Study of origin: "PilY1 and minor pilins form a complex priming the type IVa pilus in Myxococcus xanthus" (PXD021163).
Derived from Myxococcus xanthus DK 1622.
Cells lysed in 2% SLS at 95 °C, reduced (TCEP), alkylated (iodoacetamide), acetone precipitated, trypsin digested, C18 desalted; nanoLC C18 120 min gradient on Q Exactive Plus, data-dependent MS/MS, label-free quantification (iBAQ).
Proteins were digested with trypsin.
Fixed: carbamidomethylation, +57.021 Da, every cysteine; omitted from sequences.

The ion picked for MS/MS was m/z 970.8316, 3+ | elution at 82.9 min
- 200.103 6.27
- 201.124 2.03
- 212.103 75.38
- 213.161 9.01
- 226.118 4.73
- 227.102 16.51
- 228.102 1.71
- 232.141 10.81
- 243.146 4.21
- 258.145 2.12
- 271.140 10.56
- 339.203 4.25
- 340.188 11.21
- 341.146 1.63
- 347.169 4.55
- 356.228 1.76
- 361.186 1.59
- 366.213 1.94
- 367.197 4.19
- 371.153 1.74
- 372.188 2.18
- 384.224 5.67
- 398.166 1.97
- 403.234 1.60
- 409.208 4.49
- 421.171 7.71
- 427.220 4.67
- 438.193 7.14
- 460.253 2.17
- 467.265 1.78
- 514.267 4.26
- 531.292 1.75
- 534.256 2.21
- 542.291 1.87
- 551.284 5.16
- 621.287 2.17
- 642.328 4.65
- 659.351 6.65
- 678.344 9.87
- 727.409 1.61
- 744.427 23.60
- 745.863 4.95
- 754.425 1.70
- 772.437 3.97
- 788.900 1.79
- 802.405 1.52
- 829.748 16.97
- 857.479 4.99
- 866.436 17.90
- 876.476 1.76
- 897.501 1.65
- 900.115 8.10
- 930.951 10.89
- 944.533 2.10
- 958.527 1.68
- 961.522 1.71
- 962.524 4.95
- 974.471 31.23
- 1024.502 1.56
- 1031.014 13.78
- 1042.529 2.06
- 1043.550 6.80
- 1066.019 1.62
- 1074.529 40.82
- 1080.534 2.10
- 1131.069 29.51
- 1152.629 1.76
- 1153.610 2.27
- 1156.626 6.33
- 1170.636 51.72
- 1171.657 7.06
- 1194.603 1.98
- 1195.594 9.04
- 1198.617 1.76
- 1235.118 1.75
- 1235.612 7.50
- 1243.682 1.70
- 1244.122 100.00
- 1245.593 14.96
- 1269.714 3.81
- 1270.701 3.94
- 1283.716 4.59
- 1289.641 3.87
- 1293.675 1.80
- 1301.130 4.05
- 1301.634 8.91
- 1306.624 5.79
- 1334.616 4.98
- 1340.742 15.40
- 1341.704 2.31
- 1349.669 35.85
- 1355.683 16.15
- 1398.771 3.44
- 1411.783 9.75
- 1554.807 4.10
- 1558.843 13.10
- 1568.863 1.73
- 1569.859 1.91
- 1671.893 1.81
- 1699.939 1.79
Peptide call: VIPNPELSLSEGAIRPWSGQSTTWER
P(correct): 99%
Other possibilities: none close
Calculated mass: 2909.4672 Da
Mass error: +2.0 ppm
Explained intensity: 43%
Bond coverage: 13 of 25
Assignments: y(11) 1334.616 | y(12)++ 745.863 | y(13)++ 802.405 | y(15)++ 866.436 | y(16)++ 930.951 | y(17)++ 974.471 | y(18)++ 1031.014 | y(19)++ 1074.529 | y(20)++ 1131.069 | y(21)++ 1195.594 | y(22)++ 1244.122 | y(23)++ 1301.130 | y(24)++ 1349.669 | y(24)+++ 900.115 | b(2) 213.161 | y(19)-NH3++ 1066.019 | y(22)-H2O++ 1235.118 | y(22)-NH3++ 1235.612 | internal PEL 340.188 | internal NPE 341.146 | internal PELS 427.220 | internal PNPEL 551.284 | y(23)++ iso1 1301.634
Another precursor seems to contribute: QAAIFAGLPETVPATTLNK/2 at m/z 971.54, with b(2) 200.103 | b(3) 271.140 | b(4) 384.224 | b(5) 531.292 | b(7) 659.351 | y(7) 744.427 | b(8) 772.437 | y(11) 1170.636 | y(12) 1283.716 | y(13) 1340.742 | y(14) 1411.783 | y(15) 1558.843